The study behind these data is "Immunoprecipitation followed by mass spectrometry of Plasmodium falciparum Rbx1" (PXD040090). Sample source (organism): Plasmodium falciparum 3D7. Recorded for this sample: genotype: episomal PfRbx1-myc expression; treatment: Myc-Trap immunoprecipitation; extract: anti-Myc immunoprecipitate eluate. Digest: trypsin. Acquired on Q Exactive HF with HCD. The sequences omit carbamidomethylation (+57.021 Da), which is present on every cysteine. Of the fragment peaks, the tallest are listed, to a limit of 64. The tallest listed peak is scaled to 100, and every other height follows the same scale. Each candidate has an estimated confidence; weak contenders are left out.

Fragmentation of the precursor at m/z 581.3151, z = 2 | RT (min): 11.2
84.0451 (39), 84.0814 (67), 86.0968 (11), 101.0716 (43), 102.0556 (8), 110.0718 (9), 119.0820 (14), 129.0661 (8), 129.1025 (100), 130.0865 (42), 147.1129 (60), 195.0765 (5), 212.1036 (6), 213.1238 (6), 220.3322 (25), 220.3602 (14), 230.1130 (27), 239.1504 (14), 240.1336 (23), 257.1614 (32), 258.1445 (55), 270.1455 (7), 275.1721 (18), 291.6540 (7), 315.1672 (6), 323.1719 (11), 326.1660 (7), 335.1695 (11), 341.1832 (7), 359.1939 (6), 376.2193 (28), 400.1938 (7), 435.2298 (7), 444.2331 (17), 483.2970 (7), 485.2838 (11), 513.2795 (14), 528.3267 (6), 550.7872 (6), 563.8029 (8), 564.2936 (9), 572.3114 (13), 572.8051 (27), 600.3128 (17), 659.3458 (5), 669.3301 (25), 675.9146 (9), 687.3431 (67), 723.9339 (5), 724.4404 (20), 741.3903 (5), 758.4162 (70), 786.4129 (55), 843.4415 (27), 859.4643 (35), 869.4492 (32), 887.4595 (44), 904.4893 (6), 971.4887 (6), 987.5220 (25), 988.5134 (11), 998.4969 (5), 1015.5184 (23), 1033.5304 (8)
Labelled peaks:
129.10,y1-H2O
758.42,a7
687.34,b6
84.08,imm. K-NH3
147.11,y1
258.14,y2-NH3
786.41,b7
887.46,b8
101.07,imm. Q
130.09,y1-NH3
84.05,imm. E-H2O
859.46,a8
869.45,b8-H2O
257.16,y2-H2O
376.22,y3
572.81,parent-NH3^2
230.11,internal TQ
669.33,b6-H2O
987.52,a9
1015.52,b9
275.17,y2
444.23,b8^2
600.31,b5
513.28,b4
572.31,parent-H2O^2
335.17,b6-H2O^2
86.10,imm. L/I
485.28,a4
102.06,imm. E
400.19,b3
291.65,b5-H2O^2
435.23,b8-H2O^2
315.17,internal NIS
212.10,internal TQ-H2O
359.19,y3-NH3
659.35,a6
998.50,b9-NH3
Peptide: RENISSVTQK
How sure: 99%
Intensity explained: 79%
Neutral mass: 1160.616 Da
Residues whose order the peaks leave open: R1-N3